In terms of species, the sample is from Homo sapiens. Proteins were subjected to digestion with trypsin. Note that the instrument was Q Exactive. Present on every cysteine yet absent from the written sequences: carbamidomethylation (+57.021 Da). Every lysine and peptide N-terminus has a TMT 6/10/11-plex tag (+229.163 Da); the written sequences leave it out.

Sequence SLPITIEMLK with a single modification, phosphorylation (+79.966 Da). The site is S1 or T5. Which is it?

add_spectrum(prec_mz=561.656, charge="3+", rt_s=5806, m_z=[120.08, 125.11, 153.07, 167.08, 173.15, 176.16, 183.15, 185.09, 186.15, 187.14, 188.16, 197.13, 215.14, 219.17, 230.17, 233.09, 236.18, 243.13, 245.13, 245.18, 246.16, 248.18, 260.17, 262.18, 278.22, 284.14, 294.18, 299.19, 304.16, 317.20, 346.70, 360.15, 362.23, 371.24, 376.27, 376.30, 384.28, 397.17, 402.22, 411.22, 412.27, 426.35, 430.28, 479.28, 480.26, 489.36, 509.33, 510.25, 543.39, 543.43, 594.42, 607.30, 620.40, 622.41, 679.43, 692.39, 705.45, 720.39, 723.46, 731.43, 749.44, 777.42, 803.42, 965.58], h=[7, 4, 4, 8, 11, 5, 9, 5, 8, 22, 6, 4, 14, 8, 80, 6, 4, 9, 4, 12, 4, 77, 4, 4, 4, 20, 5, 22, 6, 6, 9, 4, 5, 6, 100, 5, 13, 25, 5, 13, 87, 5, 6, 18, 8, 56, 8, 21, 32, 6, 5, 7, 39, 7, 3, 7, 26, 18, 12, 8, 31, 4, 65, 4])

So it is S1: S[+79.9663]LPITIEMLK. Checked against b1 at 397.17, b2 at 510.25 and b4 at 720.39: S1 fits, no fit for T5.

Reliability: confident, 99%
Assignments:
376.27 y1
412.27 b2-H3PO4
230.17 whole tag
803.42 b5-H2O
489.36 y2
620.40 y3
749.44 y4
397.17 b1
187.14 int. IT-CO
510.25 b2
720.39 b4
215.14 int. IT
723.46 b5-H3PO4
245.18 y2 2+
243.13 int. IE
731.43 y4-H2O
509.33 b3-H3PO4
622.41 b4-H3PO4
692.39 a4
607.30 b3
245.13 int. ML
965.58 b7-H3PO4
197.13 int. IT-H2O